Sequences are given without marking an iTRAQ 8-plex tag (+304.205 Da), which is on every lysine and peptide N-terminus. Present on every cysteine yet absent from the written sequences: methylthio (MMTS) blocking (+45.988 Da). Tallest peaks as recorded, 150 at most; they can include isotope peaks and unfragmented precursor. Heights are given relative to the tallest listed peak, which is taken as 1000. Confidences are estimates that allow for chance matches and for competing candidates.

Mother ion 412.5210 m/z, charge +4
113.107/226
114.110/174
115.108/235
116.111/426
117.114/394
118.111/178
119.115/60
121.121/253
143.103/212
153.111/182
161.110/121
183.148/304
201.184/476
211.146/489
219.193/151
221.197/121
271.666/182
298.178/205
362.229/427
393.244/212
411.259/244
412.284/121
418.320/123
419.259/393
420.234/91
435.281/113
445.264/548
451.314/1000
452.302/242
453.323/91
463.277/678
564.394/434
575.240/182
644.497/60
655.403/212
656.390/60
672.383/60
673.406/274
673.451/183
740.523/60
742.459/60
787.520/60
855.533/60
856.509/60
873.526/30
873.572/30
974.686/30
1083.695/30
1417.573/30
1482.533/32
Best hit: GTPLISPLIK (prob. 99%)
Calculated monoisotopic mass: 1646.0592 Da | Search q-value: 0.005 | Precursor neutral mass: 1646.055 Da | Order not shown by the fragments: P3-L4, I5-S6, P7-L8
Ion assignments:
ion	m/z
y1	451.314
b2	463.277
b2-H2O	445.264
y2	564.394
b1	362.229
reporter	116.111
reporter	117.114
b4	673.406
reporter	121.121
int. PLIS	411.259
reporter	115.108
reporter	113.107
b4-H2O	655.403
reporter	118.111
reporter	114.110
a2	435.281
reporter	119.115
b6	873.526

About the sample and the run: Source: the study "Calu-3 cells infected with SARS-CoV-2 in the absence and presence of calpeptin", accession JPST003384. The sample was obtained from Homo sapiens. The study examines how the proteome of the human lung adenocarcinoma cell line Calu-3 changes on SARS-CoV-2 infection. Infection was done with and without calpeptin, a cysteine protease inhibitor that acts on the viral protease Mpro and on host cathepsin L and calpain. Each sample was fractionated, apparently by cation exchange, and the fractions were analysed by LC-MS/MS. Proteolytic enzyme: trypsin. What were the spectra measured on? TripleTOF 5600.